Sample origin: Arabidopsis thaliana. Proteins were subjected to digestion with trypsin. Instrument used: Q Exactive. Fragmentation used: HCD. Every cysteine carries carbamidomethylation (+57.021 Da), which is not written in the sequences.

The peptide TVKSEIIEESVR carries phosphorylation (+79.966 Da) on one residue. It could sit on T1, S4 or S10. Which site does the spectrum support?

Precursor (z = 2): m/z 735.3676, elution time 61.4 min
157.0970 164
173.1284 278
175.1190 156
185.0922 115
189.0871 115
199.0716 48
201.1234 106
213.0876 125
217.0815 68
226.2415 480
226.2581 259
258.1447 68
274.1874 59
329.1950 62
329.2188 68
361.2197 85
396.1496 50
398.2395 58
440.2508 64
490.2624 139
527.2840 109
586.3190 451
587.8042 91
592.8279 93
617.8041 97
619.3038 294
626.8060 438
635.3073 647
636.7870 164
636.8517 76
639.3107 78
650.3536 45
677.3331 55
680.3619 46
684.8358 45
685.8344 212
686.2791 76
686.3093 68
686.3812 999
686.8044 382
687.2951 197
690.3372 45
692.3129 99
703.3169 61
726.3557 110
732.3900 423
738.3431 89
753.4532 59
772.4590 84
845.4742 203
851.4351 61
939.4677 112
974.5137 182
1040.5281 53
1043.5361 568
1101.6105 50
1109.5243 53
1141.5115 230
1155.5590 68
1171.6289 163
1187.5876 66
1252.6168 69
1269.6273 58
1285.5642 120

It is on S4, making the peptide TVKS[Phospho]EIIEESVR. With the modification on S4 there is a fit to b2 at 201.1234, y10^2 at 635.3073 and y9 at 1141.5115; with it on T1 there is not. Evidence: y5 at 619.3038, y6 at 732.3900 and y7 at 845.4742. Fits S4. Does not fit S10.

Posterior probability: 99%
Matched peaks: 173.1284: a2; 175.1190: y1; 189.0871: int(ES-CO); 199.0716: int(ES-H2O); 201.1234: b2; 217.0815: int(ES); 274.1874: y2; 329.2188: b3; 361.2197: y3; 398.2395: b4-H3PO4; 490.2624: y4; 527.2840: b5-H3PO4; 586.3190: y10-H3PO4^2; 619.3038: y5; 635.3073: y10^2; 639.3107: b11-H2O^2; 684.8358: y11^2; 686.3812: prec-H3PO4^2; 726.3557: prec-H2O^2; 732.3900: y6; 738.3431: b6; 753.4532: b7-H3PO4; 845.4742: y7; 851.4351: b7; 974.5137: y8; 1043.5361: y9-H3PO4; 1141.5115: y9; 1171.6289: y10-H3PO4